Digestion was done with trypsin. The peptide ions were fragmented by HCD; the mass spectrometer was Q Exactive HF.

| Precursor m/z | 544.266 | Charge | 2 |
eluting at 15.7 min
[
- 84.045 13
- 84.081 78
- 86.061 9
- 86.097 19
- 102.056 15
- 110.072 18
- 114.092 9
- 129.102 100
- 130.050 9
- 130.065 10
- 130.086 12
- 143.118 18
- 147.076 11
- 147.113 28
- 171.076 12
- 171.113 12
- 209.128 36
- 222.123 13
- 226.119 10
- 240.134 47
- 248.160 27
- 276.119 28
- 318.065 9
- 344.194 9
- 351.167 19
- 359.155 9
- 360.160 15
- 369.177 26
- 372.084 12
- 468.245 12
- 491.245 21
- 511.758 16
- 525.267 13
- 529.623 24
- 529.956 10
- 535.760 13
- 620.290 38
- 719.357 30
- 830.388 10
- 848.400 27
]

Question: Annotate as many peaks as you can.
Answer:
| m/z | ion |
|---|---|
| 147.11 | y1 |
| 248.16 | y2 |
| 491.25 | y4 |
| 620.29 | y5 |
| 719.36 | y6 |
| 848.40 | y7 |
| 240.13 | b2 |
| 369.18 | b3 |
| 468.25 | b4 |
| 129.10 | y1-H2O |
| 130.09 | y1-NH3 |
| 830.39 | y7-H2O |
| 222.12 | b2-H2O |
| 351.17 | b3-H2O |
| 84.05 | a1 |
| 84.08 | imm(K-NH3) |
| 102.06 | imm(E) |

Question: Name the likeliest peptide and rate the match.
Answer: [-17.0265]-QKEVENETK, very strong, 99%

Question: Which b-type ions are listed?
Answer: b2, b3 and b4.